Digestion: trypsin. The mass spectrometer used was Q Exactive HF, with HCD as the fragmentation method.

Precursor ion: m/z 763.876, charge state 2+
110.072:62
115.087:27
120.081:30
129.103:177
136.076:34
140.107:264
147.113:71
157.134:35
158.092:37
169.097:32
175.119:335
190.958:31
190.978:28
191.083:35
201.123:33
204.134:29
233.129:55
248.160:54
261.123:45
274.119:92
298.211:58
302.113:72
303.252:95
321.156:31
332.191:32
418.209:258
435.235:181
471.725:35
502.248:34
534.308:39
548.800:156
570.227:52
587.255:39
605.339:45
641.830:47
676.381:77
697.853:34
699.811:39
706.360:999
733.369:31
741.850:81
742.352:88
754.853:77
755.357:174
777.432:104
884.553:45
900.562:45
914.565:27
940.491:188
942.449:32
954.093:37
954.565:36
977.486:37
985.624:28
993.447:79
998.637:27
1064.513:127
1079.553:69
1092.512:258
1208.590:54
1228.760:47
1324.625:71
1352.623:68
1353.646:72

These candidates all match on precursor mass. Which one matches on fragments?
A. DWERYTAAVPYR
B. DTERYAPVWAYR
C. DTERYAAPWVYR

Chosen: A (DWERYTAAVPYR).

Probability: 99%
What each peak is: immonium Y at 136.076, y1-NH3 at 158.092, y1 at 175.119, internal-PY-CO at 233.129, internal-PY at 261.123, a2 at 274.119, b2 at 302.113, y2-NH3 at 321.156, y3-NH3 at 418.209, y3 at 435.235, y4 at 534.308, y9²⁺ at 548.800, b4-NH3 at 570.227, b4 at 587.255, y5 at 605.339, y6 at 676.381, y11-NH3²⁺ at 697.853, y11²⁺ at 706.360, precursor-NH3²⁺ at 755.357, y7 at 777.432, y8 at 940.491, b8 at 993.447, a9 at 1064.513, y9-NH3 at 1079.553, b9 at 1092.512, y10-NH3 at 1208.590, b11 at 1352.623